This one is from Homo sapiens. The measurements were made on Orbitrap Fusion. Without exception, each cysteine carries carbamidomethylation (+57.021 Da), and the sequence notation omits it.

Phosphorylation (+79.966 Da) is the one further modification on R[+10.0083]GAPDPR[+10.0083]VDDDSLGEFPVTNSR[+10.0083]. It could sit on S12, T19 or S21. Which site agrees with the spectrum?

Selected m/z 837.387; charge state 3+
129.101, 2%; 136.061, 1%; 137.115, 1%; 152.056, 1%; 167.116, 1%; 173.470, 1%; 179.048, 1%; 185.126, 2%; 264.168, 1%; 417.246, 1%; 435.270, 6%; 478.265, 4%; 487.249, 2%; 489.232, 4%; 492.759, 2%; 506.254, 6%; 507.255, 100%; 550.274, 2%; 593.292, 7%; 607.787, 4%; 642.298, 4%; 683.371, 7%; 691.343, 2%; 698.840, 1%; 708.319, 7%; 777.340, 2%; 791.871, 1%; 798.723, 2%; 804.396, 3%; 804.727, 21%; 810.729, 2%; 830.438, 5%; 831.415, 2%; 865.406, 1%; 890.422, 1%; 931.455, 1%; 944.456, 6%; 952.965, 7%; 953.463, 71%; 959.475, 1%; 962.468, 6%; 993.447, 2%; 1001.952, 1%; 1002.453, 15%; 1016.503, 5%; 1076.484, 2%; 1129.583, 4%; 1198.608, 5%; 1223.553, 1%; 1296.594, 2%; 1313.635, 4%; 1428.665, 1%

S12 carries the modification: R[+10.0083]GAPDPR[+10.0083]VDDDS[+79.9663]LGEFPVTNSR[+10.0083]. Judged by y6 at 683.371, y7 at 830.438 and y9 at 1016.503, the fit is to S12 and not to T19. The assignment to S12 agrees with y6 at 683.371, y7 at 830.438 and y9 at 1016.503, while the assignment to S21 does not.

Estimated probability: 0.99
Identified fragments: 167.116 (y1-H2O) | 185.126 (y1) | 264.168 (internal-PR[+10.0083]) | 478.265 (internal-DPR[+10.0083]V) | 487.249 (y4) | 492.759 (b9++) | 507.255 (b5) | 550.274 (b10++) | 593.292 (internal-PR[+10.0083]VDD) | 607.787 (b11++) | 642.298 (b12-H3PO4++) | 683.371 (y6) | 698.840 (b13-H3PO4++) | 708.319 (internal-PR[+10.0083]VDDD) | 791.871 (b15-H3PO4++) | 804.727 (p-H3PO4+++) | 830.438 (y7) | 865.406 (b16-H3PO4++) | 953.463 (y17-H3PO4++) | 959.475 (y8) | 993.447 (y17-H2O++) | 1002.453 (y17++) | 1016.503 (y9) | 1129.583 (y10) | 1198.608 (y11-H3PO4) | 1296.594 (y11) | 1313.635 (y12-H3PO4) | 1428.665 (y13-H3PO4)